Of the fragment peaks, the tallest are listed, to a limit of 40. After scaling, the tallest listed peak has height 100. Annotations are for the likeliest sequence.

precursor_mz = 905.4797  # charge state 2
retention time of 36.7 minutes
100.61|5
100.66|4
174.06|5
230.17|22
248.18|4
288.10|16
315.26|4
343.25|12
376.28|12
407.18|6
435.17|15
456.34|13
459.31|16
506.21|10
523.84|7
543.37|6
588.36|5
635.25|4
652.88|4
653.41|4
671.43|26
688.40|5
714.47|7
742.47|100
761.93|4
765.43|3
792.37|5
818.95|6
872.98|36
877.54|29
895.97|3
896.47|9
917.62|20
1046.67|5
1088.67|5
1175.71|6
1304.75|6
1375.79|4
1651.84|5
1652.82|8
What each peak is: 376.28 (y1); 917.62 (y4); 1046.67 (y5); 523.84 (y5 2+); 1175.71 (y6); 588.36 (y6 2+); 1304.75 (y7); 652.88 (y7 2+); 1375.79 (y8); 688.40 (y8 2+); 761.93 (y9 2+); 818.95 (y10 2+); 174.06 (b1); 288.10 (b2); 435.17 (b3); 506.21 (b4); 635.25 (b5); 407.18 (a3); 896.47 (precursor-H2O 2+); 230.17 (cleaved tag)
Proposed sequence: (+42.01)-MNFAEEEPSK(+229.16)K(+229.16)
Posterior probability: 0.99
Mods: acetylation on the N-terminus, a TMT 6/10/11-plex tag on K10 and a TMT 6/10/11-plex tag on K11; Formula: C74[13C]8H130N16[15N]2O25S; Precursor mass error: +3.5 ppm; Intensity explained: 37%; Cleavages seen: 8 of 10; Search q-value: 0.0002

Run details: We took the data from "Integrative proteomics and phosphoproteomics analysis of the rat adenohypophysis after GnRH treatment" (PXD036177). The sample derives from Rattus norvegicus. The sample: material: adenohypophysis; multiplexed conditions: negative control and GnRH (gonadorelin) treated. Proteolysis was carried out with trypsin. The fragmentation method was HCD, and the measurements were made on Q Exactive HF.